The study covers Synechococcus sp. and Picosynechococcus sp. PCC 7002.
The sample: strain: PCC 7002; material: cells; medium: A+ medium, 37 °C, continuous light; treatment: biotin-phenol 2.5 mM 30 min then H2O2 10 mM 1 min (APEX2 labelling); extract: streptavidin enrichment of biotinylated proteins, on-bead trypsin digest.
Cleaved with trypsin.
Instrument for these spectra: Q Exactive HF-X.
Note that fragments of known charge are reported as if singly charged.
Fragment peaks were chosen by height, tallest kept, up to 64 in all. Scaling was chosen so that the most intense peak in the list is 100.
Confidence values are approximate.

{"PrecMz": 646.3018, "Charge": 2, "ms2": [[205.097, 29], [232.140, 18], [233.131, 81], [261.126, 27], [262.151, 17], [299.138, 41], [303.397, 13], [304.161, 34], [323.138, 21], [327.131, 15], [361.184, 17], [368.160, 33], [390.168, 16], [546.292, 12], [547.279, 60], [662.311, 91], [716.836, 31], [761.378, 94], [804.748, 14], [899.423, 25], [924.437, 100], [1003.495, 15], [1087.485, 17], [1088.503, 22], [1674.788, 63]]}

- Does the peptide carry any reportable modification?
  None.

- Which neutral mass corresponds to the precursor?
  Multiplying (m/z − 1.00728) by 2 gives a neutral mass of 1290.589 Da.

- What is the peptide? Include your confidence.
  GFYYVDSVEGR, probability 99%

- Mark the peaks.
  b2 205.097; y2 232.140; int(YY-CO) 299.138; int(YY) 327.131; y3 361.184; b3 368.160; y5 547.279; y6 662.311; y7 761.378; y8 924.437

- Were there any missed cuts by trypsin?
  No missed cleavages.

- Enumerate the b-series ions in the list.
  b2 and b3.